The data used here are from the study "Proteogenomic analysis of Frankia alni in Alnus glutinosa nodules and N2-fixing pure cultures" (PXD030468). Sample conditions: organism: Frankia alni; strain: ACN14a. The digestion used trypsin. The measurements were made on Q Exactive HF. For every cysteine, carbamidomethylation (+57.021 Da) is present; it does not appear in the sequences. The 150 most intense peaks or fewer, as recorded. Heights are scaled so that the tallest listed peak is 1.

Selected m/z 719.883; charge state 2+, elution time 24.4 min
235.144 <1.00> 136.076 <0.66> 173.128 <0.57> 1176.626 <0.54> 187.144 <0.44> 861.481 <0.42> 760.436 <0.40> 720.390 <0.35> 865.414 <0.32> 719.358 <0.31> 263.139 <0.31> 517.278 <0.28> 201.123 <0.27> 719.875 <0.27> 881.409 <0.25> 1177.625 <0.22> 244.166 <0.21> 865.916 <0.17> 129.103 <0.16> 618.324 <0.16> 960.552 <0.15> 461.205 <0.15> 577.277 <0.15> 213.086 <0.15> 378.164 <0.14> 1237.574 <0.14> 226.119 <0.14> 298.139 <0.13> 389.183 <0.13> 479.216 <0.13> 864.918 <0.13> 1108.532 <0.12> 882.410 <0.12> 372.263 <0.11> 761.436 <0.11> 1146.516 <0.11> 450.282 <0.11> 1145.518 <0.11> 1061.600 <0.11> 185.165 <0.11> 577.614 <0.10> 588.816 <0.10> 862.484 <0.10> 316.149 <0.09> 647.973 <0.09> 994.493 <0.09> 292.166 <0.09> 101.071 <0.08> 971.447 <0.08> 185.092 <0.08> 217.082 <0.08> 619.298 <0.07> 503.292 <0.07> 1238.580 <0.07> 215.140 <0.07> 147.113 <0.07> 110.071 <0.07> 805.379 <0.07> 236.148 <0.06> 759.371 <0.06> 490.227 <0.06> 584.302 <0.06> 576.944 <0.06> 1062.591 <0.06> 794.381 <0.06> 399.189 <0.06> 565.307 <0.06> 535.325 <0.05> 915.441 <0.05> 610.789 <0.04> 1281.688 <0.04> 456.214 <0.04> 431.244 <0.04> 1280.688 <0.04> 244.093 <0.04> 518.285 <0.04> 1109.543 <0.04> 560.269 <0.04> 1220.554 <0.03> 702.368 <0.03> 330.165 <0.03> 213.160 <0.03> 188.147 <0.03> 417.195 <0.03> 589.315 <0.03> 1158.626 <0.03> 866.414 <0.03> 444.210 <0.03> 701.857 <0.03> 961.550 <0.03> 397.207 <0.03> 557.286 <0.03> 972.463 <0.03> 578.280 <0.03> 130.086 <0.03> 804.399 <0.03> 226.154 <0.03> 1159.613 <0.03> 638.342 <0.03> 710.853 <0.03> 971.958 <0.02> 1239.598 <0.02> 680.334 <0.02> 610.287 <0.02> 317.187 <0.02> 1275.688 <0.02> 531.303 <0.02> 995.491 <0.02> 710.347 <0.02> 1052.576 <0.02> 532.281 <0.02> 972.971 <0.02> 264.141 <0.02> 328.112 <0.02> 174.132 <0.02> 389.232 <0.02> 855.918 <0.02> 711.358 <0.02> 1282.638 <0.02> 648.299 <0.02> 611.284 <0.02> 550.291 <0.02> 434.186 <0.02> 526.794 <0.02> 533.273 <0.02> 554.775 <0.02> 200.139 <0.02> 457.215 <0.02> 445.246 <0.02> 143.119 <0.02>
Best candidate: YVDTVTPQYKPK
Assignment confidence: 0.99
Calculated monoisotopic mass: 1437.7504 Da
Share of listed intensity explained: 55%
Backbone bonds with an ion: 10 of 11
Order taken from the database: P7-Q8
Identified fragments: 101.071 (immonium Q) | 129.103 (y1-H2O) | 130.086 (y1-NH3) | 136.076 (immonium Y) | 147.113 (y1) | 173.128 (internal TV-CO) | 174.132 (internal TV-CO M+1) | 201.123 (internal TV) | 217.082 (internal DT) | 226.119 (internal PQ) | 226.154 (y2-H2O) | 235.144 (a2) | 236.148 (a2 M+1) | 244.166 (y2) | 263.139 (b2) | 264.141 (b2 M+1) | 292.166 (internal YK) | 298.139 (internal VDT-H2O) | 316.149 (internal VDT) | 372.263 (y3) | 378.164 (b3) | 389.183 (internal PQY) | 417.195 (internal DTVT) | 431.244 (y7^2) | 461.205 (b4-H2O) | 479.216 (b4) | 490.227 (internal TPQY) | 517.278 (internal PQYK) | 518.285 (internal PQYK M+1) | 531.303 (y9^2) | 535.325 (y4) | 560.269 (b5-H2O) | 588.816 (y10^2) | 589.315 (y10^2 M+1) | 760.436 (y6) | 761.436 (y6 M+1) | 861.481 (y7) | 862.484 (y7 M+1) | 960.552 (y8) | 961.550 (y8 M+1) | 1061.600 (y9) | 1158.626 (y10-H2O) | 1176.626 (y10) | 1177.625 (y10 M+1) | 1275.688 (y11)